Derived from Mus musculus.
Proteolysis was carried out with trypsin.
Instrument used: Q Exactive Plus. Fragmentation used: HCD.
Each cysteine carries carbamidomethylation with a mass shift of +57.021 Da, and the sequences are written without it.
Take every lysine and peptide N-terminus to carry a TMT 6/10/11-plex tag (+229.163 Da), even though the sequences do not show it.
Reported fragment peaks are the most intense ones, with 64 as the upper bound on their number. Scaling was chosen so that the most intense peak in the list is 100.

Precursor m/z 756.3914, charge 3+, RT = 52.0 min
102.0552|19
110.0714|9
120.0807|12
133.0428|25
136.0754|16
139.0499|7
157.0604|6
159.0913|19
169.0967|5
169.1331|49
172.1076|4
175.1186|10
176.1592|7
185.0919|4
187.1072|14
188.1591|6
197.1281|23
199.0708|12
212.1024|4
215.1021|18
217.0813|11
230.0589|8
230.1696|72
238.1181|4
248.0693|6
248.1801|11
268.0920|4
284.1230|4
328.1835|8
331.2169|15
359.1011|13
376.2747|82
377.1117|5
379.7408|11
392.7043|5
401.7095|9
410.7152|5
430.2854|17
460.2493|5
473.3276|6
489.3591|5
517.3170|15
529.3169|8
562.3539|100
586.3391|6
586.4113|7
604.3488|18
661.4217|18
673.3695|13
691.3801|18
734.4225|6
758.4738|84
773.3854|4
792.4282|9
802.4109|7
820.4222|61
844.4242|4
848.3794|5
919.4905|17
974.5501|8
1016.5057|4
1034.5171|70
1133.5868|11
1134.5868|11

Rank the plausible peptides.
TVSSSEVN[Deamidated]VCSEPVWK
Match confidence: secure, 99%

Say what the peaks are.
- imm. E, 102.0552
- imm. C(cam), 133.0428
- imm. W, 159.0913
- internal-VS-H2O, 169.0967
- internal-PV-CO, 169.1331
- internal-VS, 187.1072
- internal-PV, 197.1281
- internal-SE-H2O, 199.0708
- internal-VN[Deamidated], 215.1021
- internal-SE, 217.0813
- internal-CS-H2O, 230.0589
- tag ion, 230.1696
- internal-CS, 248.0693
- b1, 331.2169
- internal-CSE-H2O, 359.1011
- y1, 376.2747
- internal-CSE, 377.1117
- y4++, 379.7408
- b2, 430.2854
- b3, 517.3170
- y2, 562.3539
- b4-H2O, 586.3391
- b4, 604.3488
- y3, 661.4217
- b5-H2O, 673.3695
- b5, 691.3801
- y4, 758.4738
- a6, 792.4282
- b6-H2O, 802.4109
- b6, 820.4222
- b7, 919.4905
- y6, 974.5501
- b8-H2O, 1016.5057
- b8, 1034.5171
- b9, 1133.5868
- y7, 1134.5868

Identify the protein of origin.
Phosphatidylinositol 4,5-bisphosphate 3-kinase catalytic subunit delta isoform (Pik3cd, O35904), residues 357 to 372 (other genes whose proteins hold it: 1).

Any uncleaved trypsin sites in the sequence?
Zero.

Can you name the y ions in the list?
y1, y2, y3, y4, y6 and y7.

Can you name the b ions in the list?
b1, b2, b3, b4, b5, b6, b7, b8 and b9.